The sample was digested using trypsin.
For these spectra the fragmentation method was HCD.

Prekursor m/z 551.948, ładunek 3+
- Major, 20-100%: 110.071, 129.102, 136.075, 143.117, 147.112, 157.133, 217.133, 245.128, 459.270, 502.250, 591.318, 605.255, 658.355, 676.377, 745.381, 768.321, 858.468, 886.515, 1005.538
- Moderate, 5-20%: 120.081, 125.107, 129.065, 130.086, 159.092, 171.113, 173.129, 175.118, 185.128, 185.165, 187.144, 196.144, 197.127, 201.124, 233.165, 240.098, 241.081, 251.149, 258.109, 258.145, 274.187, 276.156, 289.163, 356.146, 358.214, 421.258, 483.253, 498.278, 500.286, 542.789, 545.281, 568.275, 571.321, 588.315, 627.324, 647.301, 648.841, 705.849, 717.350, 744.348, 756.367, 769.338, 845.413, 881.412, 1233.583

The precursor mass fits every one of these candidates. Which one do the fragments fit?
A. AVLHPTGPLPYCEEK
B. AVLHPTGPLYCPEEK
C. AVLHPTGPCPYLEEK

Answer: B
Match counts for b and y ions: 9 for A, 11 for B and 7 for C.

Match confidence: confident, 99%
Interpreted peaks:
110.071,immonium H
129.102,y1-H2O
130.086,y1-NH3
136.075,immonium Y
143.117,a2
147.112,y1
171.113,b2
258.145,y2-H2O
276.156,y2
356.146,internal-PEE
421.258,b4
502.250,y4
605.255,y5
676.377,b7
768.321,y6
881.412,y7
886.515,b9
1233.583,y11